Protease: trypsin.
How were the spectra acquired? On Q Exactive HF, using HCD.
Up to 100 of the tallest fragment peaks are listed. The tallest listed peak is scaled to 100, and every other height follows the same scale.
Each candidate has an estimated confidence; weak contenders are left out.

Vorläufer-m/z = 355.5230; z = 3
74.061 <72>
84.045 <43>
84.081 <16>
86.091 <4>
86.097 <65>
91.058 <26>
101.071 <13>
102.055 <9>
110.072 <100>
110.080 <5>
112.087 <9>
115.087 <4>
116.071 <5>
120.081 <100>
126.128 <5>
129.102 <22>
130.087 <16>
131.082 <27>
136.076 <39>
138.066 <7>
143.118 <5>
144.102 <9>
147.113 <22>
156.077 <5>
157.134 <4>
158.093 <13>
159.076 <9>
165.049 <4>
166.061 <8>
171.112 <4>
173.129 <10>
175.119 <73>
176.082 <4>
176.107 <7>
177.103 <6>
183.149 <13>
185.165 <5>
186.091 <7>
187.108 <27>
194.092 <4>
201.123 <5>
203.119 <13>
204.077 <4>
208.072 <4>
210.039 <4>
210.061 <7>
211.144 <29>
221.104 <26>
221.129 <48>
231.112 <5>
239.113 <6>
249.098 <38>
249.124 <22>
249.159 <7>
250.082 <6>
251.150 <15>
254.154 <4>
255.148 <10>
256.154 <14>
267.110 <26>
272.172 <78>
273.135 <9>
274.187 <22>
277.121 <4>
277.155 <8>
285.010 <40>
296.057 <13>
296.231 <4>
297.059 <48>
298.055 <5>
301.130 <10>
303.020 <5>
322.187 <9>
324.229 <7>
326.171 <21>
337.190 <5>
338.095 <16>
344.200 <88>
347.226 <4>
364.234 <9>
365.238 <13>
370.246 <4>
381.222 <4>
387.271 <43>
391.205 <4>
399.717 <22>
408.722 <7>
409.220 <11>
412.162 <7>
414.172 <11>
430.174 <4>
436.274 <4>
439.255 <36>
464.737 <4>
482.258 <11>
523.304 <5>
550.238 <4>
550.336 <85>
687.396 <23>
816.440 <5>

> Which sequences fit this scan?
#1 TFEHYLVR | secure, 99%

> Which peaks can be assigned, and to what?
74.061 a_1, 84.045 E-H2O immonium, 86.097 L/I immonium, 102.055 E immonium, 110.072 H immonium, 112.087 R-NH3 immonium, 120.081 F immonium, 136.076 Y immonium, 158.093 y_1-NH3, 175.119 y_1, 221.129 a_2, 231.112 b_2-H2O, 239.113 internal-EH-CO, 249.098 internal-EH-H2O, 249.124 b_2, 249.159 internal-YL-CO, 267.110 internal-EH, 273.135 internal-HY-CO, 274.187 y_2, 277.121 internal-FE, 277.155 internal-YL, 301.130 internal-HY, 344.200 y_5++, 370.246 y_3-NH3, 387.271 y_3, 399.717 y_6-H2O++, 408.722 y_6++, 412.162 internal-EHY-H2O, 430.174 internal-EHY, 482.258 y_7++, 550.336 y_4, 687.396 y_5, 816.440 y_6